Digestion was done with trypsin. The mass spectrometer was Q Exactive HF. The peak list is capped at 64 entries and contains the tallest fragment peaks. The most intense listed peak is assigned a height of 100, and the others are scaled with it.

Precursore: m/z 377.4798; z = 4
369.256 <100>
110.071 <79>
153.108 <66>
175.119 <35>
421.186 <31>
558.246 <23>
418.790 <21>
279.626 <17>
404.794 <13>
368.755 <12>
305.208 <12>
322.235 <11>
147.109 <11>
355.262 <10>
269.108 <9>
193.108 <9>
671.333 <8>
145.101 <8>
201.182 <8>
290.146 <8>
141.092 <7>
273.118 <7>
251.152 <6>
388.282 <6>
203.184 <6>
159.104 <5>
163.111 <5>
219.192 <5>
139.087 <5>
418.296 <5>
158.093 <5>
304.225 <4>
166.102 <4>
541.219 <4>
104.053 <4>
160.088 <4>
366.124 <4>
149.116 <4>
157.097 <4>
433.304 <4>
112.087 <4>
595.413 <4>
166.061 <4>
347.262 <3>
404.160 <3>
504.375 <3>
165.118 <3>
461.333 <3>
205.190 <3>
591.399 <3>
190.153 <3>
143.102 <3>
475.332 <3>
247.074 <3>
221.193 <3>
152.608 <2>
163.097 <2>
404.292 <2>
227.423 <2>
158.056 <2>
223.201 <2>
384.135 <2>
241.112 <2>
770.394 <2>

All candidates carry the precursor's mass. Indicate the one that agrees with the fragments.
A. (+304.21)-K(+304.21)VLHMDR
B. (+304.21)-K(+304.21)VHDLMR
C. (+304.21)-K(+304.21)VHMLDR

The answer is A. Ion matches (b and y): 10 for A, 5 for B and 6 for C.

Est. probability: 0.99
Matched peaks:
104.053 → immonium M
110.071 → immonium H
112.087 → immonium R-NH3
158.093 → y1-NH3
175.119 → y1
241.112 → internal HM-CO
247.074 → internal MD
251.152 → internal LH
269.108 → internal HM
273.118 → y2-NH3
279.626 → y4++
290.146 → y2
369.256 → b1++
384.135 → internal HMD
404.160 → y3-NH3
418.790 → b2++
421.186 → y3
475.332 → b3++
541.219 → y4-NH3
558.246 → y4
671.333 → y5
770.394 → y6